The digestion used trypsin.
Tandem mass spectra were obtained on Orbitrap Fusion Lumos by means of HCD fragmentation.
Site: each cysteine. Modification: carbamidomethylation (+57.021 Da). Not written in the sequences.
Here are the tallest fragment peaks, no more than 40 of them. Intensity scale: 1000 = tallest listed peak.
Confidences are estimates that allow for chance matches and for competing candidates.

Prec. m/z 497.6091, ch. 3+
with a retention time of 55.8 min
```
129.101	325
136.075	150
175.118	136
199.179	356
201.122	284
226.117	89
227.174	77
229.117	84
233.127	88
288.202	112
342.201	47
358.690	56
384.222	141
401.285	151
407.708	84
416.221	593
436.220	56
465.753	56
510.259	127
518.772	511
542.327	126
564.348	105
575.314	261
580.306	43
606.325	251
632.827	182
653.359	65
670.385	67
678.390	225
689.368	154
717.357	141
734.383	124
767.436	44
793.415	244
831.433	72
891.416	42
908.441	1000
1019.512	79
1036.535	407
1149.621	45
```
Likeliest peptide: ILDIKDDNYLLR (prob. 99%)
PTMs: none; Elemental formula: C67H111N17O21; Calculated mass: 1489.8140 Da; Intensity explained: 66%; Bonds covered: 11 of 11; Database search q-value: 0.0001
Fragment matches:
```
129.101	325 <?>
136.075	150 <Imm-Y>
175.118	136 <y1>
199.179	356 <a2>
201.122	284 <internal LD-CO>
226.117	89 <?>
227.174	77 <b2>
229.117	84 <internal LD>
233.127	88 <?>
288.202	112 <y2>
342.201	47 <b3>
358.690	56 <?>
384.222	141 <?>
401.285	151 <y3>
407.708	84 <?>
416.221	593 <?>
436.220	56 <?>
465.753	56 <?>
510.259	127 <y8-NH3++>
518.772	511 <y8++>
542.327	126 <?>
564.348	105 <y4>
575.314	261 <y9++>
580.306	43 <?>
606.325	251 <?>
632.827	182 <y10++>
653.359	65 <?>
670.385	67 <?>
678.390	225 <y5>
689.368	154 <y11++>
717.357	141 <?>
734.383	124 <?>
767.436	44 <?>
793.415	244 <y6>
831.433	72 <?>
891.416	42 <y7-NH3>
908.441	1000 <y7>
1019.512	79 <y8-NH3>
1036.535	407 <y8>
1149.621	45 <y9>
```